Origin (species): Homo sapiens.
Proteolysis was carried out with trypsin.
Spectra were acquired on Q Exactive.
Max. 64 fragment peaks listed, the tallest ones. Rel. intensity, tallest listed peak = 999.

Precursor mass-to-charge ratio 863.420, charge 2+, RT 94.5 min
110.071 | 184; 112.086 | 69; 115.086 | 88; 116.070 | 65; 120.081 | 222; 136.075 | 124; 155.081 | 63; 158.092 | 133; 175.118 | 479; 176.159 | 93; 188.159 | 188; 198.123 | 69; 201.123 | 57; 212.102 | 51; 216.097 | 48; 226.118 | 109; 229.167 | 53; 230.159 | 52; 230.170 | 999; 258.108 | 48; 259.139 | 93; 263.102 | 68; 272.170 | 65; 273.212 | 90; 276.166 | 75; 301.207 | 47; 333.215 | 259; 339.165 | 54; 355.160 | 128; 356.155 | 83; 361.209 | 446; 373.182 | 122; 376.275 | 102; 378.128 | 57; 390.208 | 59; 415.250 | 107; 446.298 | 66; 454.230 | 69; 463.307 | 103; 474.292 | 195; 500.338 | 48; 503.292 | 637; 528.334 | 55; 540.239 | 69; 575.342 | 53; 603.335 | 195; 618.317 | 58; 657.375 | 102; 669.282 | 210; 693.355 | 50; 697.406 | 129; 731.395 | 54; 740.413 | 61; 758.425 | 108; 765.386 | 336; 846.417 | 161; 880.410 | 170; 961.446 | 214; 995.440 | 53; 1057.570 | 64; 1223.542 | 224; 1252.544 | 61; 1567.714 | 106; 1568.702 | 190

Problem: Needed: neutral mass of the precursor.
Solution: 1724.825 Da, where the mass equals 2 times (m/z − 1.00728).

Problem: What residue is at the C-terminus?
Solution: It is arginine (R).

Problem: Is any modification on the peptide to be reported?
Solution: Yes, the peptide carries a TMT 6/10/11-plex tag on the N-terminus.

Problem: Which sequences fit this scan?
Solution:
* [TMT6plex]-MIEQDDFDINTR | 0.99

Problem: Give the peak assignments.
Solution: 230.170: cleaved tag, 503.292: y4, 175.118: y1, 361.209: b1, 765.386: y6, 333.215: a1, 1223.542: b8, 120.081: imm(F), 961.446: b6, 474.292: b2, 603.335: b3, 880.410: y7, 846.417: b5, 158.092: y1-17, 373.182: y3-17, 259.139: y2-17, 276.166: y2, 112.086: imm(R-17), 263.102: int. DF, 446.298: a2, 1252.544: y10, 390.208: y3, 618.317: y5, 378.128: int. DDF, 731.395: b4, 575.342: a3, 995.440: y8, 258.108: int. EQ, 216.097: int. NT

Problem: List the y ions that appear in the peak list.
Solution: y1, y2, y3, y4, y5, y6, y7, y8 and y10.

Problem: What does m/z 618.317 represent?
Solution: Ion: y5. m/z: 618.317. Corresponds to the last 5 residues (DINTR), charge 1+.

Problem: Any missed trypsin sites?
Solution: Zero missed sites.